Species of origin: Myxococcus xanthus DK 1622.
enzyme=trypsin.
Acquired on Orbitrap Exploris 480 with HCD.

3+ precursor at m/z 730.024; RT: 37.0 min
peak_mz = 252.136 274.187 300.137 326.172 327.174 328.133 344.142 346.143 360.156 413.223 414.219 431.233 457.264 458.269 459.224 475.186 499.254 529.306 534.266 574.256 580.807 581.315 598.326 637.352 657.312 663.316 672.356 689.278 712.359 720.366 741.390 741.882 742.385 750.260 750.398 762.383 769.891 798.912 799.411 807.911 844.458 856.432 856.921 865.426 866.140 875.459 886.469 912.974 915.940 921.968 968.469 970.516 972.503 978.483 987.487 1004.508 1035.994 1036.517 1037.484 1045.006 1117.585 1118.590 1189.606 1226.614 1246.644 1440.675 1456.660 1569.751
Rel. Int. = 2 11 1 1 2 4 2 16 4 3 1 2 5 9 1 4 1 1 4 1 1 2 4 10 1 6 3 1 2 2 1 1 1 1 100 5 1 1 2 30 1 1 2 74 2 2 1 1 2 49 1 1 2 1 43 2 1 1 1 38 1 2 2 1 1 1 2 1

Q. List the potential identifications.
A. VDMLDDPELRELVEMEVR
Probability correct: 99%
Next best: none in contention

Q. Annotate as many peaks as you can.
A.
y2+: 274.187
b3-H2O+: 328.133
b3+: 346.143
int(DML): 360.156
a4+: 431.233
b4+: 459.224
int(DMLD): 475.186
y4+: 534.266
b5+: 574.256
y9++: 580.807
y10++: 637.352
b11++: 657.312
y5+: 663.316
b6+: 689.278
y12-H2O++: 741.390
y12-NH3++: 741.882
y12-NH3++ isotope: 742.385
y12++: 750.398
y6+: 762.383
y13-H2O++: 798.912
y13-NH3++: 799.411
y13++: 807.911
y14-H2O++: 856.432
y14-NH3++: 856.921
y14++: 865.426
y7+: 875.459
y15-H2O++: 912.974
y15++: 921.968
y16-H2O++: 978.483
y16++: 987.487
y8+: 1004.508
y17-H2O++: 1035.994
y17++: 1045.006

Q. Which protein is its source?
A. Elongation factor Tu 2 (tuf2, Q1D776), residues 138 to 155; the same sequence is also encoded elsewhere (other genes: 1).

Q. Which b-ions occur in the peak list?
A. b3, b4, b5, b6 and b11.